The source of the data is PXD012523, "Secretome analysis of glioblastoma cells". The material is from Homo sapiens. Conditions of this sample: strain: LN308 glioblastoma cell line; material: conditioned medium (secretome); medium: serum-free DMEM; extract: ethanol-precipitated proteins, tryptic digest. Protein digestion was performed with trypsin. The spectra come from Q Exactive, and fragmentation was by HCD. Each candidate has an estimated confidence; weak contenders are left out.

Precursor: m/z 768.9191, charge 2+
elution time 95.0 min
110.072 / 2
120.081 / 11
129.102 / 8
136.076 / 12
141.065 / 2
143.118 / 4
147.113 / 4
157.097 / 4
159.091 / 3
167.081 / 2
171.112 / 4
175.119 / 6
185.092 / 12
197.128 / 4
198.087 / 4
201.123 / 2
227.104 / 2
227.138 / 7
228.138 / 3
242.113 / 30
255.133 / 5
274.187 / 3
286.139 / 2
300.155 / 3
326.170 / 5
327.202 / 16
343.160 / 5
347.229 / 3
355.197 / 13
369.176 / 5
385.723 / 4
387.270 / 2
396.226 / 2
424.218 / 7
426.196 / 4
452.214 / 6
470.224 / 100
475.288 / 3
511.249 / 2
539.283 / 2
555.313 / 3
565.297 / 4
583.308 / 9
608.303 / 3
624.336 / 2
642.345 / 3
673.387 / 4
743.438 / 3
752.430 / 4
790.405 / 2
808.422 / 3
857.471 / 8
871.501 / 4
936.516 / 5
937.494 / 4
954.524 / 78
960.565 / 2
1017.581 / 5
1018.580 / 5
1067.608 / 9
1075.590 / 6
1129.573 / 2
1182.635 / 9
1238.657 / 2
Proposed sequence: (+26.02)-TGGLDLPSPPTGASLK (prob. 85%)
Mods: an acetaldehyde adduct on the N-terminus
Mass error: +2.7 ppm
Share of listed intensity explained: 75%
Cleavages seen: 11 of 15
Protein: Procollagen C-endopeptidase enhancer 1 (PCOLCE, Q15113)
Organism: Homo sapiens
Neutral mass: 1535.824 Da
Order taken from the database: T1-G2, P10-T11, G12-A13, S14-L15
Ions assigned: [(147.113, "y_1"), (347.229, "y_3"), (475.288, "y_5"), (673.387, "y_7"), (385.723, "y_8²⁺"), (857.471, "y_9"), (954.524, "y_10"), (1067.608, "y_11"), (1182.635, "y_12"), (185.092, "b_2"), (242.113, "b_3"), (355.197, "b_4"), (470.224, "b_5"), (583.308, "b_6"), (129.102, "y_1-H2O"), (752.430, "y_8-H2O"), (936.516, "y_10-H2O"), (937.494, "y_10-NH3"), (167.081, "b_2-H2O"), (452.214, "b_5-H2O"), (565.297, "b_6-H2O"), (157.097, "a_2"), (327.202, "a_4"), (555.313, "a_6"), (143.118, "int. GL-CO"), (171.112, "int. GL"), (201.123, "int. SL"), (286.139, "int. GLD"), (326.170, "int. DLP"), (343.160, "int. GGLD"), (424.218, "int. PPTGA"), (511.249, "int. PPTGAS")]